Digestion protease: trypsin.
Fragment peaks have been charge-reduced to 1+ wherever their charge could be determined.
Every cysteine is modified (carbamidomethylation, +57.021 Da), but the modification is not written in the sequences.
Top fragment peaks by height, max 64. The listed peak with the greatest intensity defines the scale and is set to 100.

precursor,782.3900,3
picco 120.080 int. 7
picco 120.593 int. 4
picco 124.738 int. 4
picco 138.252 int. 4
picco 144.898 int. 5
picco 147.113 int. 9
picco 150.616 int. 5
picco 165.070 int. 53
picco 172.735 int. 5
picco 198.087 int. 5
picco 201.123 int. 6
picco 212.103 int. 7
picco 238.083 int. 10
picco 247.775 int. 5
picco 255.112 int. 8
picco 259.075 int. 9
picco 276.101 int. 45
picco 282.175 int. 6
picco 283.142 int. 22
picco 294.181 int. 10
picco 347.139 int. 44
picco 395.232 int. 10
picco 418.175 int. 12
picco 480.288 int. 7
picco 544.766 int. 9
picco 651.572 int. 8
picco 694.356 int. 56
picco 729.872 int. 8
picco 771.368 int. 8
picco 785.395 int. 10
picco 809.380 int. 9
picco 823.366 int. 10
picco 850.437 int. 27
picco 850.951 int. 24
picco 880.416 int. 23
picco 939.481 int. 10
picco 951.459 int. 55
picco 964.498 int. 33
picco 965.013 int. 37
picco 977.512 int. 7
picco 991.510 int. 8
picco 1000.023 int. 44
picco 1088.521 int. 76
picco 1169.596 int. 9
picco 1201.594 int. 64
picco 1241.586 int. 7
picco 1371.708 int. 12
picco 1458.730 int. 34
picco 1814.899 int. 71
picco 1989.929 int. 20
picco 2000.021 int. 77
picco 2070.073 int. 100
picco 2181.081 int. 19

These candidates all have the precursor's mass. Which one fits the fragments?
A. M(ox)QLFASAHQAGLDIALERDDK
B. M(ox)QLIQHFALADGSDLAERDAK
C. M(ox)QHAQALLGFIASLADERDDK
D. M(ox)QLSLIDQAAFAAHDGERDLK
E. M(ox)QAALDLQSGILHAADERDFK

E, peptide M(ox)QAALDLQSGILHAADERDFK. The b and y ion matches total 3 for A, 4 for B, 3 for C, 3 for D and 20 for E.

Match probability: 0.99
What each peak is:
y19+	2070.073
y9+	1088.521
y16+	1814.899
y10+	1201.594
y5+	694.356
y8+	951.459
b2+	276.101
b3+	347.139
y18++	1000.023
y13+	1458.730
y17++	964.498
y15++	850.437
y7+	880.416
b3-CH4SO+	283.142
b20-H2O+	2181.081
y12+	1371.708
b4+	418.175
y14-NH3++	785.395
y2+	294.181
y9++	544.766
y1+	147.113
b2-NH3+	259.075
y6+	809.380
y18-NH3++	991.510
y13++	729.872
b2-CH4SO+	212.103
imm(F)	120.080